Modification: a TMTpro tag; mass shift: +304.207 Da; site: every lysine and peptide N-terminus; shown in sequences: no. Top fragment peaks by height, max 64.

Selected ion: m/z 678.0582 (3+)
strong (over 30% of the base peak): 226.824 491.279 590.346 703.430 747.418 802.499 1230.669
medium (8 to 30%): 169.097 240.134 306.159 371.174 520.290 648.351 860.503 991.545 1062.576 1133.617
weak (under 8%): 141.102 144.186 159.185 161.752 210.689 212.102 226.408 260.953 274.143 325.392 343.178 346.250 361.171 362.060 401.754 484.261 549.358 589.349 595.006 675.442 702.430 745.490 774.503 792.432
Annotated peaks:
m/z 141.102: internal PA-CO
m/z 169.097: internal PA
m/z 240.134: internal PAA
m/z 306.159: y2+
m/z 371.174: internal PAAM
m/z 484.261: internal PAAML
m/z 491.279: b2+
m/z 520.290: y4+
m/z 590.346: b3+
m/z 648.351: y5+
m/z 703.430: b4+
m/z 747.418: y6+
m/z 774.503: a5+
m/z 802.499: b5+
m/z 860.503: y7+
m/z 991.545: y8+
m/z 1062.576: y9+
m/z 1133.617: y10+
m/z 1230.669: y11+
Best match: ADVIVPAAMLVQTIMR
How sure: 99%
Other contenders: -
Modifications: only the fixed ones; Theoretical neutral mass: 2031.1545 Da; Mass error: -0.9 ppm; Intensity explained: 74%; Source protein: Ppx/GppA phosphatase N-terminal domain-containing protein (B9G79_13535, A0A1Z3NAN8); Protein positions: 280-295; Organism: Bdellovibrio bacteriovorus; Measured neutral mass: 2031.153 Da; Order not shown by the fragments: A1-D2, T13-I14, M15-R16

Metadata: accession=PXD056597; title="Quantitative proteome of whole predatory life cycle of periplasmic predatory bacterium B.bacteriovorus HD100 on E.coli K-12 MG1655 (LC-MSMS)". The material is from Bdellovibrio bacteriovorus HD100. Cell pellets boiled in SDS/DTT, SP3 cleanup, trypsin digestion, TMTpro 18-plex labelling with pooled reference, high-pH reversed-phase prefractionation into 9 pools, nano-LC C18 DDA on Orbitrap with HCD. The proteins had been digested by trypsin. Analysis was carried out on Orbitrap Fusion Lumos.